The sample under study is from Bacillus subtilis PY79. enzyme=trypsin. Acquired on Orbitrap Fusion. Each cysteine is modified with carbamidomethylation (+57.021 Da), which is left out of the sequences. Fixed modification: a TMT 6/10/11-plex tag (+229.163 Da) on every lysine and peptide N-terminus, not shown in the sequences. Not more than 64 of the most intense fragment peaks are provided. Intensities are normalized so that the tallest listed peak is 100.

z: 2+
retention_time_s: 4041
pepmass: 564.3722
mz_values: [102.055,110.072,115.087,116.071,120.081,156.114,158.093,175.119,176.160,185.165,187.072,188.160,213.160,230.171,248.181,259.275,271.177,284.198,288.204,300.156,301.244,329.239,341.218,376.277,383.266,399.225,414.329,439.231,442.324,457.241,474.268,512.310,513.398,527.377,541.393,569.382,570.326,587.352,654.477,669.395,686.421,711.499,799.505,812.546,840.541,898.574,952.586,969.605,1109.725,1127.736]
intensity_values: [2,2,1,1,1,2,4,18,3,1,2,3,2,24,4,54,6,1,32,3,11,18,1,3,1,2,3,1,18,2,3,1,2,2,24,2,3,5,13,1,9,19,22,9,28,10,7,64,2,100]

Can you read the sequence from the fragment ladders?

From precursor m/z 564.3722 and charge 2+, the neutral mass comes to 1126.730 Da.

Reading the y ions from the C-terminus, with water plus a proton (19.018) as the start:
y1 175.119: +156.101 = R
y2 288.204: +113.085 = L/I
y(n) 474.268: +186.064 = a gap consistent with W, or A + D, or E + G
y(n) 587.352: +113.084 = L/I
y(n) 686.421: +99.069 = V
y(n) 799.505: +113.084 = L/I
MH+ exceeds the last y ion by 328.23, corresponding to V with the terminal +229.16

Reading the b ions from the N-terminus, with a proton (1.007) as the start:
b1 329.239: +328.232 = V with the terminal +229.16
b2 442.324: +113.085 = L/I
b3 541.393: +99.069 = V
b4 654.477: +113.084 = L/I
b5 711.499: +57.022 = G
b6 840.541: +129.042 = E
Beyond the last b ion, up to the whole peptide (MH+, less water): 269.19 = a gap consistent with L/I + R

Result: VIVLGEIR, 1126.728 Da (calculated). Note that the steps do not separate L from I.

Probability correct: 99%
Peak identities:
1127.74: precursor+
288.20: y2+
840.54: b6+
541.39: b3+
230.17: cleaved tag
799.51: y7+
711.50: b5+
442.32: b2+
329.24: b1+
175.12: y1+
654.48: b4+
301.24: a1+
812.55: a6+
686.42: y6+
271.18: y2-NH3+
587.35: y5+
158.09: y1-NH3+
474.27: y4+
570.33: y5-NH3+
300.16: int(LGE)
414.33: a2+
513.40: a3+
213.16: int(IV)
399.23: int(VLGE)
187.07: int(GE)
457.24: y4-NH3+
102.06: E immonium
383.27: int(IVLG)
185.17: int(IV-CO)
669.40: y6-NH3+